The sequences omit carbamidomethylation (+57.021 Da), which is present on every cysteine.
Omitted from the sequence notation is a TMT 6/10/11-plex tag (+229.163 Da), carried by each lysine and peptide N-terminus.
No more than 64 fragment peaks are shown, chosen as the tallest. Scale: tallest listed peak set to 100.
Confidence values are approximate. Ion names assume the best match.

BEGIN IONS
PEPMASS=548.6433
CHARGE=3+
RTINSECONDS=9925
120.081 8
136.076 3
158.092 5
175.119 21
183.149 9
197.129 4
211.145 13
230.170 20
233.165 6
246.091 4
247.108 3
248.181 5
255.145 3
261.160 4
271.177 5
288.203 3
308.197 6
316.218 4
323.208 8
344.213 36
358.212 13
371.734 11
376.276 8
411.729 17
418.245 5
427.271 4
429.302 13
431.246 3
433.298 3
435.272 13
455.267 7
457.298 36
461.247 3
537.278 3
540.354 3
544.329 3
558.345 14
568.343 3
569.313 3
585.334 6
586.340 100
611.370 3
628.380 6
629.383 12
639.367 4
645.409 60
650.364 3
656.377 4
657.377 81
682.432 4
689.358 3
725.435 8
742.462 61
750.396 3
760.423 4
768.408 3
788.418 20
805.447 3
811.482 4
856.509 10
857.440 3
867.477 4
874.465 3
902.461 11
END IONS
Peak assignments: [(120.08, "Imm-F"), (158.09, "y1-NH3"), (175.12, "y1"), (183.15, "internal-PL-CO"), (211.15, "internal-PL"), (230.17, "whole tag"), (233.17, "internal-LF-CO"), (246.09, "internal-MN"), (261.16, "internal-LF"), (271.18, "y2-NH3"), (288.20, "y2"), (308.20, "internal-PPL"), (316.22, "a1"), (323.21, "y5++"), (344.21, "b1"), (358.21, "internal-PLF"), (371.73, "y6++"), (418.25, "y3-NH3"), (429.30, "a2"), (435.27, "y3"), (455.27, "internal-PPLF"), (457.30, "b2"), (558.35, "a3"), (569.31, "b3-NH3"), (586.34, "b3"), (628.38, "y5-NH3"), (629.38, "a4"), (639.37, "b4-H2O"), (645.41, "y5"), (657.38, "b4"), (725.44, "y6-NH3"), (742.46, "y6"), (760.42, "a5"), (788.42, "b5"), (856.51, "y7"), (874.47, "a6"), (902.46, "b6")]
Possible peptides:
1. NLEAMNPPLFLR [confident, 99%]
Modifications: only the fixed ones; Elemental formula: C72[13C]4H123N18[15N]O19S; Monoisotopic mass: 1642.9068 Da; Error: +0.8 ppm; Intensity explained: 86%; Bonds covered: 10 of 11; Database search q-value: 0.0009; Source protein: Ubiquitin conjugation factor E4 A (UBE4A, Q14139); Position in protein: 775-786; Taxon: Homo sapiens; Precursor neutral mass: 1642.908 Da; Order not fixed by the main ion series: P8-L9

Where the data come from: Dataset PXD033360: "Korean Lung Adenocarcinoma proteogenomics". The sample derives from Homo sapiens. Enzyme: trypsin. Instrument = Q Exactive; fragmentation = HCD.